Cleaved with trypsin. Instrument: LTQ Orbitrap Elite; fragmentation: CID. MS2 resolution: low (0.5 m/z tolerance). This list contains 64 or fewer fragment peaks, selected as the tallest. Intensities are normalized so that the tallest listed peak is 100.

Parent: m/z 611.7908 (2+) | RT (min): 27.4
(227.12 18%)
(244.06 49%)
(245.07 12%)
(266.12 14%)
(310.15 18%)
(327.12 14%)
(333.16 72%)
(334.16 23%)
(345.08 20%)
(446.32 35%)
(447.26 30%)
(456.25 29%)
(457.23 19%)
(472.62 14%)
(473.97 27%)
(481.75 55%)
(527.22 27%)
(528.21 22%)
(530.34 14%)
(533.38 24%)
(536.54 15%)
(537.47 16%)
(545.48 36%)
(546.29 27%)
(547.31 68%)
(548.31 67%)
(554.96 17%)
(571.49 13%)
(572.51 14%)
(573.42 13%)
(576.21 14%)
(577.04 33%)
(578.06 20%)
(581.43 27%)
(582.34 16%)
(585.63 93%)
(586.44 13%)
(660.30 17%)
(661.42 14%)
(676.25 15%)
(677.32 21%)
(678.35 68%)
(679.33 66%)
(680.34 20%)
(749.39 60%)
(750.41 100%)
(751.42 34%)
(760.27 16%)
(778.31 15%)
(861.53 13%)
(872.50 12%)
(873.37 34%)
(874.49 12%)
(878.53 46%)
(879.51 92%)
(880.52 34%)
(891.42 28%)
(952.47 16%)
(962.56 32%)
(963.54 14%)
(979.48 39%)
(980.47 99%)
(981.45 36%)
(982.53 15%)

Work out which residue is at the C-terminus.
R (arginine).

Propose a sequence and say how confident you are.
DQTEAMTLGTR
Assignment confidence: 0.99

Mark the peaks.
- b2-NH3, 227.12
- b2, 244.06
- b3-H2O, 327.12
- y3, 333.16
- b3, 345.08
- y4, 446.32
- b4-H2O, 456.25
- b5-H2O, 527.22
- y5, 547.31
- y6-H2O, 660.30
- b6, 676.25
- y6, 678.35
- y7, 749.39
- b7-NH3, 760.27
- y8, 878.53
- y9, 979.48